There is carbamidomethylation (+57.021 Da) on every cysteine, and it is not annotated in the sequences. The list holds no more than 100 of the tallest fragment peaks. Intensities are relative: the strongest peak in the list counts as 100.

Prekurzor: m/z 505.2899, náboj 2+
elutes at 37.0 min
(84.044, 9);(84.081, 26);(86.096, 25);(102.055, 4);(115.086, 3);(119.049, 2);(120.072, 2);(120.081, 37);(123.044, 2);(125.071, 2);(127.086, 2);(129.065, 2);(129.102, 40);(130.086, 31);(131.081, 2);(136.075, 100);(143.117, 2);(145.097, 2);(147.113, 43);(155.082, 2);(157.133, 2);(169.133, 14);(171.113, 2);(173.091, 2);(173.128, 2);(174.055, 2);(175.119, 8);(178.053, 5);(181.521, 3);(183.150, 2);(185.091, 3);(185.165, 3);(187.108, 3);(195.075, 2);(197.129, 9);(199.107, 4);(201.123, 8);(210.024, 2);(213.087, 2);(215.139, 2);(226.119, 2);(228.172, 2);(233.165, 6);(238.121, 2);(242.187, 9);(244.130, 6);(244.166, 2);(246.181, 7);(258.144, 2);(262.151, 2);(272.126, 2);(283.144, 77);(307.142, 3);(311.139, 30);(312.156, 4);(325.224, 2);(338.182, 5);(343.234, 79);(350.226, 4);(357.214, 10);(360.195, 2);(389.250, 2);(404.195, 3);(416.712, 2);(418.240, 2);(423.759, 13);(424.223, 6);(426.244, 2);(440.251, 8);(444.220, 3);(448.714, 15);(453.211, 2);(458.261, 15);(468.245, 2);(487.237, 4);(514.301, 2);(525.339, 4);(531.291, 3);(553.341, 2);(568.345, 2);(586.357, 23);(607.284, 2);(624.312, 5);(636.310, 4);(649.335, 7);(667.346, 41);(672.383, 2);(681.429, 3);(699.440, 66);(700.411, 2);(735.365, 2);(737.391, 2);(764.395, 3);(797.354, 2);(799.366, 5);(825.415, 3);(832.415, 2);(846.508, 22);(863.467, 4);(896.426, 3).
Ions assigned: 136.075 imm(Y), 343.234 y3, 283.144 a2, 699.440 y6, 147.113 y1, 667.346 b5, 129.102 y1-H2O, 120.081 imm(F), 130.086 y1-NH3, 311.139 b2, 84.081 imm(K-NH3), 86.096 imm(L/I), 586.357 y5, 846.508 y7, 458.261 y4, 169.133 int PV-CO, 423.759 y7²⁺, 357.214 int LKD, 197.129 int PV, 242.187 int LK, 440.251 y4-H2O, 649.335 b5-H2O, 246.181 y2, 424.223 b3, 244.130 int KD, 863.467 b7, 312.156 int DPV, 350.226 y6²⁺, 681.429 y6-H2O, 764.395 b6, 185.091 int DP-CO, 325.224 y3-H2O, 213.087 int DP, 568.345 y5-H2O, 228.172 y2-H2O
Proposed sequence: YFLKDPVK, probability 0.99
Error: +0.8 ppm | Matched intensity: 80% | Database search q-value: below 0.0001 | Organism: Pisum sativum | Measured neutral mass: 1008.565 Da

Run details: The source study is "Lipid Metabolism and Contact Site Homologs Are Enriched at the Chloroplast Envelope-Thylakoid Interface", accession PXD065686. Organism: Lathyrus oleraceus. The sample: material: chloroplast membrane fraction; extract: sucrose gradient membrane fraction, in-gel tryptic digest. Digestion: trypsin. Spectra were acquired on Orbitrap Eclipse.